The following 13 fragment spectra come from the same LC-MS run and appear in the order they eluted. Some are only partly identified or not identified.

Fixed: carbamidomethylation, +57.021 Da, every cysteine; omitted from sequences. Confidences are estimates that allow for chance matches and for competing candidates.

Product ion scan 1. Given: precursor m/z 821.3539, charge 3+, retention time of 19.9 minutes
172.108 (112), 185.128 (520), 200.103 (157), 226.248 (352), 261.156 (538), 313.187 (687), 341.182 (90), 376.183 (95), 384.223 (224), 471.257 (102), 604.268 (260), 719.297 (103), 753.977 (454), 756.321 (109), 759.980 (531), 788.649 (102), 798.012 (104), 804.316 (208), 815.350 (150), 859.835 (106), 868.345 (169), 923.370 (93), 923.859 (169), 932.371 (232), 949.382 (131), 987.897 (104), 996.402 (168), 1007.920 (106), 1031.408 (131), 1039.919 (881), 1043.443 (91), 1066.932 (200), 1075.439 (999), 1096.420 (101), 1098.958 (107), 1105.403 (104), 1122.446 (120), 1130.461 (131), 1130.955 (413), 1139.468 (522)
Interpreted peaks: {"y2 +NK": 261.16, "y3 +N[Deamidated]": 376.18, "y5 +NN": 604.27, "y6 +D": 719.30, "y8 +ET": 949.38, "y9 +M[Oxidation]": 1096.42, "y14(2+)": 804.32, "y15(2+) +Q": 868.35, "y16(2+) +Q": 932.37, "y17(2+) +Q": 996.40, "y18(2+) +S": 1039.92, "y19(2+) +A": 1075.44, "y20(2+) +Q": 1139.47, "y20(3+)": 759.98, "b2 +AI": 185.13, "b3 +Q": 313.19, "b4 +A": 384.22, "b5 +S": 471.26, "y15-NH3(2+)": 859.84, "y16-H2O(2+)": 923.37, "y16-NH3(2+)": 923.86, "y17-NH3(2+)": 987.90, "y18-CH4SO(2+)": 1007.92, "y18-NH3(2+)": 1031.41, "y19-CH4SO(2+)": 1043.44, "y19-NH3(2+)": 1066.93, "y20-H2O(2+)": 1130.46, "y20-NH3(2+)": 1130.96, "parent-H2O(3+)": 815.35, "internal QA-CO": 172.11, "internal QA": 200.10}
Rank 1: AIQASQQQSSHEAM[Oxidation]ETDNNN[Deamidated]NK
ID confidence: 0.90
Monoisotopic mass: 2461.0412 Da | Matched intensity: 85% | Order not shown by the fragments: A1-I2, S9-A13, E15-T16, N21-K22

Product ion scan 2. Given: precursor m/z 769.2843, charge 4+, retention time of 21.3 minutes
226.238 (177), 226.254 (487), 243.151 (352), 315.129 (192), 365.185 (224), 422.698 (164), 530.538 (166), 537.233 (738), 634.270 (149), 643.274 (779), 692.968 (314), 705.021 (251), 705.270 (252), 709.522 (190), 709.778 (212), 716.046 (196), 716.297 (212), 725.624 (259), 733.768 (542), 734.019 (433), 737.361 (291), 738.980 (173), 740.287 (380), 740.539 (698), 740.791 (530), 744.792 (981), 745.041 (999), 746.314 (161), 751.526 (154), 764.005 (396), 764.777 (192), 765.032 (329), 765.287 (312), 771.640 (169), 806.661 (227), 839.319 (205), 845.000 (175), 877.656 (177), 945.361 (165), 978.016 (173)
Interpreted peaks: {"y4(2+)": 243.15, "y6(2+) +ED": 365.19, "y7(2+) +D": 422.70, "y10(2+) +GGD": 537.23, "y12(2+) +PN[Deamidated]": 643.27, "y22(3+)": 839.32, "y23(3+) +D": 877.66, "y26(3+) +GDE": 978.02, "y26(4+)": 733.77, "y27(4+) +A": 751.53, "b4": 315.13, "y12-H2O(2+)": 634.27, "y14-H2O(2+)": 746.31, "parent-H3PO4(4+)": 744.79, "parent-H2O(4+)": 764.78, "parent-NH3(4+)": 765.03, "y26(4+)+i": 734.02, "parent-H3PO4(4+)+i": 745.04, "parent-NH3(4+)+i": 765.29}
Rank 1: AAGDEDS[Phospho]S[Phospho]SPHVHDHSPN[Deamidated]GGDDEDGRPR
ID confidence: 0.85
Monoisotopic mass: 3073.1109 Da | Matched intensity: 55% | Order not shown by the fragments: G3-D4, S7-S16, P17-N18, G19-D21, E23-D24, G25-R28

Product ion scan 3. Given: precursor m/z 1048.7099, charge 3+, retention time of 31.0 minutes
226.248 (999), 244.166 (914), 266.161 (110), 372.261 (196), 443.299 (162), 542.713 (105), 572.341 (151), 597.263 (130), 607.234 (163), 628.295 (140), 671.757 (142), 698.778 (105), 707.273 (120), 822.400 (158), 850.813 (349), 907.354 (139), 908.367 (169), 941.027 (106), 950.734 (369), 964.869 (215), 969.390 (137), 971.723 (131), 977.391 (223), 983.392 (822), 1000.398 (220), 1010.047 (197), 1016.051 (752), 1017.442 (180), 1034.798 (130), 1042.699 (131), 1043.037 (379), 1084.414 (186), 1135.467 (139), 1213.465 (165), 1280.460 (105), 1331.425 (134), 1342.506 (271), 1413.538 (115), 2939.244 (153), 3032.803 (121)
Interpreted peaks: {"y2 +PK": 244.17, "y3 +K": 372.26, "y4 +A": 443.30, "y5 +E": 572.34, "y10": 1331.43, "b2 +KH": 266.16, "b5 +TDD": 597.26, "b8 +QDE": 969.39, "b9 +D": 1084.41, "b9(2+)": 542.71, "b10 +E": 1213.47, "b10(2+)": 607.23, "b11 +E": 1342.51, "b11(2+)": 671.76, "b12 +A": 1413.54, "b12(2+)": 707.27, "b15(2+) +GDD": 850.81, "b16(2+) +I": 907.35, "b17(2+) +D": 964.87, "parent-H3PO4(3+)": 1016.05, "parent-H2O(3+)": 1042.70, "parent-NH3(3+)": 1043.04}
Rank 1: KHTDDQDEDEEAGDDIDT[Phospho]S[Phospho]S[Phospho]EEAKPK
ID confidence: 0.95
Monoisotopic mass: 3143.1054 Da | Matched intensity: 54% | Order not shown by the fragments: K1-H2, T3-D5, Q6-E8, G13-D15, T18-E21, P25-K26

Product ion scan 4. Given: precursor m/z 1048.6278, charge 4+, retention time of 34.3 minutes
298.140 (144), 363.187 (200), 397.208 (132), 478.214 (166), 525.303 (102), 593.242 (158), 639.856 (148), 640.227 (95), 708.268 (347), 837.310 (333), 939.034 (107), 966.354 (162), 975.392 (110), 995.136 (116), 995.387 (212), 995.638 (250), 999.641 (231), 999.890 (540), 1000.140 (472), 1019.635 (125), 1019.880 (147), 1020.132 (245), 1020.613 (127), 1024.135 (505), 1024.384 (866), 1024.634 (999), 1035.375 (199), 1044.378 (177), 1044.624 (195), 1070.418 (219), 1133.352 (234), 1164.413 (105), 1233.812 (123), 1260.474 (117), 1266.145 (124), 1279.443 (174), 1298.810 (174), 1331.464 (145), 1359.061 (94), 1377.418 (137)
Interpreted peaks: {"y3 +SEK": 363.19, "y4 +D": 478.21, "y5 +D": 593.24, "y6 +D": 708.27, "y7 +E": 837.31, "y8 +E": 966.35, "y9 +S[Phospho]": 1133.35, "y11 +DE": 1377.42, "y33(3+)": 1331.46, "b12(2+)": 639.86, "b24(3+)": 939.03, "y9-H3PO4": 1035.38, "y10-H3PO4": 1164.41, "y11-H3PO4": 1279.44, "y11-H3PO4(2+)": 640.23, "b24-H3PO4(2+)": 1359.06, "parent-H3PO4(4+)": 1024.14, "parent-NH3(4+)": 1044.38, "internal PAE": 298.14, "internal PAEV": 397.21, "internal PAEVK": 525.30, "parent-H3PO4(4+)+i": 1024.38, "parent-H3PO4(4+)+2i": 1024.63, "parent-NH3(4+)+i": 1044.62}
Rank 1: AKPAEVKPAEEKPES[Phospho]DEEDES[Phospho]DDEDES[Phospho]EEDDDSEK
ID confidence: 0.70

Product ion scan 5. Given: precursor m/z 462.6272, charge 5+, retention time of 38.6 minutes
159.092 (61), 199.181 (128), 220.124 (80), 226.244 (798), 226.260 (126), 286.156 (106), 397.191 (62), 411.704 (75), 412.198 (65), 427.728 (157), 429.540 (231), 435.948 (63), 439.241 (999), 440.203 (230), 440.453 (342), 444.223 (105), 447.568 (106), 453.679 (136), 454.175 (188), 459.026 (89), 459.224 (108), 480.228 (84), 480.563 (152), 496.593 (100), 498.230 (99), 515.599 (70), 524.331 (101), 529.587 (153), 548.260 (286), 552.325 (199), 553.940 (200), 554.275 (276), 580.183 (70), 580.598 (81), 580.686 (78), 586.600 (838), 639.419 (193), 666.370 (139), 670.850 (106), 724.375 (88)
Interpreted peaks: {"y6": 666.37, "y13(3+)": 480.23, "y15(3+) +GF": 548.26, "y16(3+) +N[Deamidated]": 586.60, "b5": 439.24, "b5(2+)": 220.12, "b6 +L": 552.33, "b8 +N[Deamidated]G": 724.38, "y13-H3PO4(2+)": 670.85, "a6": 524.33, "parent-H2O(5+)": 459.03, "parent-NH3(5+)": 459.22}
Rank 1: RPAGGLN[Deamidated]GFGS[Phospho]HRPASPVTHGR
ID confidence: 0.35

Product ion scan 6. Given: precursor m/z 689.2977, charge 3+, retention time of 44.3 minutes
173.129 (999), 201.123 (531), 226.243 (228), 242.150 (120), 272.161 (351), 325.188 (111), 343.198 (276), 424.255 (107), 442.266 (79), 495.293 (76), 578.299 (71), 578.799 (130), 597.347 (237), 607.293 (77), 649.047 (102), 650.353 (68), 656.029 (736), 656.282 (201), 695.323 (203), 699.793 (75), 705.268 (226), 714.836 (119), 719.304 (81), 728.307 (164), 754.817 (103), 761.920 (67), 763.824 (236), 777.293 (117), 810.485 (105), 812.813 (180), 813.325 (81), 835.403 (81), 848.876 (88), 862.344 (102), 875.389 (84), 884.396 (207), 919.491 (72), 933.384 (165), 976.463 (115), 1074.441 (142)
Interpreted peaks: {"y6": 695.32, "y9 +PTT[Phospho]": 1074.44, "y12(2+) +PGT[Phospho]": 705.27, "y14(2+) +GS": 777.29, "y15(2+) +A": 812.81, "y16(2+) +V": 862.34, "y18(2+) +AA": 933.38, "b2 +TV": 201.12, "b3 +A": 272.16, "b4 +A": 343.20, "b5 +V": 442.27, "y6-H3PO4": 597.35, "y9-H3PO4": 976.46, "y12-H3PO4(2+)": 656.28, "y13-H3PO4(2+)": 699.79, "y14-H3PO4(2+)": 728.31, "y15-H3PO4(2+)": 763.82, "y17-H3PO4(2+)": 848.88, "y18-H3PO4(2+)": 884.40, "b4-H2O": 325.19, "b5-H2O": 424.26, "b6-H2O": 495.29, "a2": 173.13, "internal VAA": 242.15}
Rank 1: TVAAVAGSPGT[Phospho]PTT[Phospho]PGS[Phospho]ARK
ID confidence: 0.75
Other possibilities: TVAAVAGSPGT[Phospho]PT[Phospho]TPGS[Phospho]ARK (0.15)
Too few site-determining ions to place the modification firmly.

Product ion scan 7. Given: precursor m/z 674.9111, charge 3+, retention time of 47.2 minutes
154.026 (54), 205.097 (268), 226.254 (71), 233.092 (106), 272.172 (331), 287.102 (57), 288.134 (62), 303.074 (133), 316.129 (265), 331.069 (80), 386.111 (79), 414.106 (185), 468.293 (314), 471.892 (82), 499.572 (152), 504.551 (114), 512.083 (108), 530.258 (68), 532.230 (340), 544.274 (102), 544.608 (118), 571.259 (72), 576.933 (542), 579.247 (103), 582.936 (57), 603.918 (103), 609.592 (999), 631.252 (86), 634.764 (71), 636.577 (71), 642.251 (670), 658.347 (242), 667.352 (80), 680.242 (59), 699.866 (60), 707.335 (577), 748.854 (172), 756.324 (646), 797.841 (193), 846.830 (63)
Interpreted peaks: {"y2 +PR": 272.17, "y4 +PV": 468.29, "y9(2+)": 579.25, "y12(2+) +PEQ": 756.32, "y12(3+)": 504.55, "y13(2+) +T[Phospho]": 846.83, "b2 +S[Phospho]Y": 331.07, "b3 +T[Phospho]": 512.08, "y9-H3PO4(2+)": 530.26, "y10-NH3(2+)": 634.76, "y12-H3PO4(2+)": 707.34, "y13-H3PO4(2+)": 797.84, "b2-H3PO4": 233.09, "b3-H3PO4": 414.11, "a2": 303.07, "parent-H3PO4(3+)": 642.25}
Rank 1: S[Phospho]YT[Phospho]PEQARS[Phospho]QS[Phospho]PVPR
ID confidence: 0.85
Monoisotopic mass: 2021.7088 Da | Matched intensity: 47% | Order not shown by the fragments: S1-Y2, P4-Q6, A7-S11, P12-V13, P14-R15

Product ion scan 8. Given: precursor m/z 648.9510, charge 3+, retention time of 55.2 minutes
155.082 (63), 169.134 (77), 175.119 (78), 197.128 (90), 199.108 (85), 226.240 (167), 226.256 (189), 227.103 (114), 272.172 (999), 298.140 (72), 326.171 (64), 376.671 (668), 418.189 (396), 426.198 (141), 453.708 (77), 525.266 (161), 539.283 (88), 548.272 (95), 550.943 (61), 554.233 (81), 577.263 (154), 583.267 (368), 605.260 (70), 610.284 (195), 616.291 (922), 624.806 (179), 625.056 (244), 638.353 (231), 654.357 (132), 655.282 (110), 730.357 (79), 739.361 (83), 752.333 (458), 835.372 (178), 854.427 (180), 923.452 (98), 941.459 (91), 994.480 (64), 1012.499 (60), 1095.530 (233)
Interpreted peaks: {"y1 +R": 175.12, "y2 +P": 272.17, "y4 +TT[Phospho]": 554.23, "y5 +T": 655.28, "y6 +P": 752.33, "y6(2+)": 376.67, "b2 +VP": 197.13, "b3 +E": 326.17, "b5 +AQ": 525.27, "b6 +I": 638.35, "b8 +TN[Deamidated]": 854.43, "y6-H3PO4": 654.36, "y7-H2O": 835.37, "y7-H2O(2+)": 418.19, "y8-H2O(2+)": 453.71, "y11-H3PO4(2+)": 605.26, "b9-H3PO4": 923.45, "b10-H3PO4": 994.48, "b11-H3PO4": 1095.53, "a2": 169.13, "parent-H3PO4(3+)": 616.29, "internal TP": 199.11, "internal PE": 227.10, "internal PEA": 298.14, "internal PEAQ": 426.20, "internal PEAQI": 539.28}
Rank 1: VPEAQITN[Deamidated]S[Phospho]ATPTTT[Phospho]PR
ID confidence: 0.85
Monoisotopic mass: 1943.8279 Da | Matched intensity: 74% | Order not shown by the fragments: V1-P2, A4-Q5, T7-N8, S9-T11, T14-T15

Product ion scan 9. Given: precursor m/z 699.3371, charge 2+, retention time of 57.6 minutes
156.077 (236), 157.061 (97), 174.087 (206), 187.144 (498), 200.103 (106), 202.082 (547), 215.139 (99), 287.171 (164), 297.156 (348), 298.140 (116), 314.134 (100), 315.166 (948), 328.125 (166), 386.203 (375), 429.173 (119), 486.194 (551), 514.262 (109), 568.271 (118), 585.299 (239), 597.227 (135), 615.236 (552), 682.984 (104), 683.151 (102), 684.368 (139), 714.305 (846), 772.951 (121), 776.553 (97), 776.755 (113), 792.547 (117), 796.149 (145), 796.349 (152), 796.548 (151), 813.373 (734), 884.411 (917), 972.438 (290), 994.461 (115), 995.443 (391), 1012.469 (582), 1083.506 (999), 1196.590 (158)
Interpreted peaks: {"y1 +H": 156.08, "y3 +GD": 328.13, "y4 +T": 429.17, "y5 +G": 486.19, "y6 +E": 615.24, "y7 +V": 714.31, "y8 +V": 813.37, "y9 +A": 884.41, "y10 +Q": 1012.47, "y11 +A": 1083.51, "y12 +L": 1196.59, "b2 +NS": 202.08, "b3 +L": 315.17, "b4 +A": 386.20, "b5 +Q": 514.26, "b6 +A": 585.30, "b7 +V": 684.37, "y6-H2O": 597.23, "y10-H2O": 994.46, "y10-NH3": 995.44, "b3-H2O": 297.16, "b3-NH3": 298.14, "b6-NH3": 568.27, "a2": 174.09, "a3": 287.17, "internal AQ": 200.10}
Rank 1: NSLAQAVVEGTGDH
ID confidence: 0.99
Monoisotopic mass: 1396.6583 Da | Matched intensity: 82% | Order not shown by the fragments: N1-S2, G12-D13

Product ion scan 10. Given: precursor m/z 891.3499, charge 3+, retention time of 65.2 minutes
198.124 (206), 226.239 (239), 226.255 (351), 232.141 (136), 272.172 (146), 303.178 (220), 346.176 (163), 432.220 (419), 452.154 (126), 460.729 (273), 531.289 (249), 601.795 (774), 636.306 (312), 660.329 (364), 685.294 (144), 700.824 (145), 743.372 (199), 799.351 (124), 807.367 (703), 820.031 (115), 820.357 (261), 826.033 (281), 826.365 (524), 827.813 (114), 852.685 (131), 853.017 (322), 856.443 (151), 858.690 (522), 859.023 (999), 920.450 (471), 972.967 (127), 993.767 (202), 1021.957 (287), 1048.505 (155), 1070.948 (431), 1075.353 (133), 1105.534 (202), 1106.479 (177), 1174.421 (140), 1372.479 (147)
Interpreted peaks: {"y2 +GR": 232.14, "y3 +A": 303.18, "y4 +E": 432.22, "y5 +V": 531.29, "y6 +E": 660.33, "y7 +M[Oxidation]": 807.37, "y8 +I": 920.45, "y8(2+)": 460.73, "y9 +Q": 1048.51, "y10 +G": 1105.53, "y11(2+) +P": 601.80, "y12(2+) +S[Phospho]": 685.29, "y14(2+) +VE": 799.35, "b9": 1075.35, "b10 +V": 1174.42, "y7-CH4SO": 743.37, "y12-H3PO4(2+)": 636.31, "y13-H3PO4(2+)": 700.82, "b2-H3PO4": 198.12, "b4-H3PO4": 452.15, "b12-H3PO4": 1372.48, "b15-H3PO4(2+)": 827.81, "parent-H3PO4(3+)": 858.69, "parent-H3PO4(3+)+i": 859.02}
Rank 1: S[Phospho]KSS[Phospho]PENGQVES[Phospho]PGQIM[Oxidation]EVEAGR
ID confidence: 0.60
Other possibilities: SKS[Phospho]S[Phospho]PENGQVES[Phospho]PGQIM[Oxidation]EVEAGR (0.20); S[Phospho]KS[Phospho]SPENGQVES[Phospho]PGQIM[Oxidation]EVEAGR (0.15)
Too few site-determining ions to place the modification firmly.

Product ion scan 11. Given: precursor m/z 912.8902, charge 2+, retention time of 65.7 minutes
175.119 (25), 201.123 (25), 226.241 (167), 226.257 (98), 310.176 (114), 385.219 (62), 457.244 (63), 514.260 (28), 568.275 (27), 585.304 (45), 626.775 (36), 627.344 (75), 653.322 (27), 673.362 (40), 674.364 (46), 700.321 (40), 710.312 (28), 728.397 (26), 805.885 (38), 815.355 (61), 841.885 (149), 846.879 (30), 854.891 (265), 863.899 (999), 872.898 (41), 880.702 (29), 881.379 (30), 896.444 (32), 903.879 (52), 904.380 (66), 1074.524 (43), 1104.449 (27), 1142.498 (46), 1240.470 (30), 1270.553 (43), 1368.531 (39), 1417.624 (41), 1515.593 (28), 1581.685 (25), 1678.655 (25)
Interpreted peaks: {"y2 +YK": 310.18, "y3 +F": 457.24, "y4 +Q": 585.30, "y5 +D": 700.32, "y6 +D": 815.36, "b3 +RLD": 385.22, "b4 +E": 514.26, "b5 +I": 627.34, "b6 +T": 728.40, "b10": 1240.47, "b11 +Q": 1368.53, "b12 +F": 1515.59, "b13 +Y": 1678.66, "y4-NH3": 568.28, "b10-H3PO4": 1142.50, "b11-H3PO4": 1270.55, "b12-H3PO4": 1417.62, "parent-H3PO4(2+)": 863.90, "parent-H2O(2+)": 903.88, "parent-NH3(2+)": 904.38}
Rank 1: RLDEITS[Phospho]DDDQFYK
ID confidence: 0.95
Monoisotopic mass: 1823.7615 Da | Matched intensity: 61% | Order not shown by the fragments: R1-D3, S7-D8

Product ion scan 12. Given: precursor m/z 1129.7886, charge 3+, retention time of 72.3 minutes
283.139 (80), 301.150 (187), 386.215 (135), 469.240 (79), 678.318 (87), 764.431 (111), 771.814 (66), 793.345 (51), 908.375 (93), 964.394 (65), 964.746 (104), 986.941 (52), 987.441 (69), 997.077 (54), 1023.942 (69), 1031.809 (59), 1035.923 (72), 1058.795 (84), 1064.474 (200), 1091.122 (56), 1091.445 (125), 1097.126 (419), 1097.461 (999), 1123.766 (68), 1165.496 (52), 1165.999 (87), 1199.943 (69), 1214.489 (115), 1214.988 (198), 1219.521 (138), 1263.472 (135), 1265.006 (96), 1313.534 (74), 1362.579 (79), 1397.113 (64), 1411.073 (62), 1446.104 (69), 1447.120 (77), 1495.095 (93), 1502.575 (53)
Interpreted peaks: {"y3 +PNR": 386.22, "y5 +YE": 678.32, "y6 +D": 793.35, "y7 +D": 908.38, "y12(2+)": 771.81, "y22(2+)": 1263.47, "y25(2+) +PVV": 1411.07, "b3 +NSV": 301.15, "b13": 1219.52, "y22-H3PO4(2+)": 1214.49, "y27-H3PO4(2+)": 1495.10, "b3-H2O": 283.14, "b5-H3PO4": 469.24, "b8-H3PO4": 764.43, "b20-H3PO4(2+)": 1035.92, "parent-H3PO4(3+)": 1097.13, "parent-H2O(3+)": 1123.77, "parent-H3PO4(3+)+i": 1097.46, "y22-H3PO4(2+)+i": 1214.99}
Rank 1: NSVVS[Phospho]PVVGAGGDS[Phospho]SKEDRS[Phospho]PVDDDYEPNR
ID confidence: 0.45
Other possibilities: NSVVS[Phospho]PVVGAGGDSS[Phospho]KEDRS[Phospho]PVDDDYEPNR (0.45)
Too few site-determining ions to place the modification firmly.

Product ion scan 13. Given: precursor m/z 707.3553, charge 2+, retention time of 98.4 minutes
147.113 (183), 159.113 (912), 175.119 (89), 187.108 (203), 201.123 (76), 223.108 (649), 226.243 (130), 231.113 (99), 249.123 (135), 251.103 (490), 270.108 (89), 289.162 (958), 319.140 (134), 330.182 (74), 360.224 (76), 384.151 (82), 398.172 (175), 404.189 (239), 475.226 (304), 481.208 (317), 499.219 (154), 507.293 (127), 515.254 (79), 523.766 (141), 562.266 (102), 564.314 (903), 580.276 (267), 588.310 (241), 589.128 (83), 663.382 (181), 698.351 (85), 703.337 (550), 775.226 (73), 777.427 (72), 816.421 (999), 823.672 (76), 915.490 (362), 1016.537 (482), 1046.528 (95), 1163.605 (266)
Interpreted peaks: {"y1 +R": 175.12, "y2 +N": 289.16, "y3 +N[Deamidated]": 404.19, "y4 +A": 475.23, "y5 +L": 588.31, "y6 +D": 703.34, "y7 +L": 816.42, "y8 +V": 915.49, "y9 +T": 1016.54, "y10 +F": 1163.61, "b2 +SY": 251.10, "b3 +F": 398.17, "b4 +T": 499.22, "b4-H2O": 481.21, "b5-H2O": 580.28, "a2": 223.11, "parent-H2O(2+)": 698.35, "internal TV": 201.12, "internal FT-H2O": 231.11, "internal FT": 249.12}
Rank 1: SYFTVLDLAN[Deamidated]NR
ID confidence: 0.98
Monoisotopic mass: 1412.6936 Da | Matched intensity: 65% | Order not shown by the fragments: S1-Y2

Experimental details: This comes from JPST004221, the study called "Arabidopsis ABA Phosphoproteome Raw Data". Species of origin: Arabidopsis thaliana. Experimental condition: strain: Col-0; genotype: wild type; material: root; treatment: abscisic acid (ABA); dose: 50 µM; time: 0 min; extract: phosphopeptide enrichment (HAMMOC). Proteins were proteolysed with trypsin. The instrument in this experiment was Q Exactive; ions were fragmented by HCD.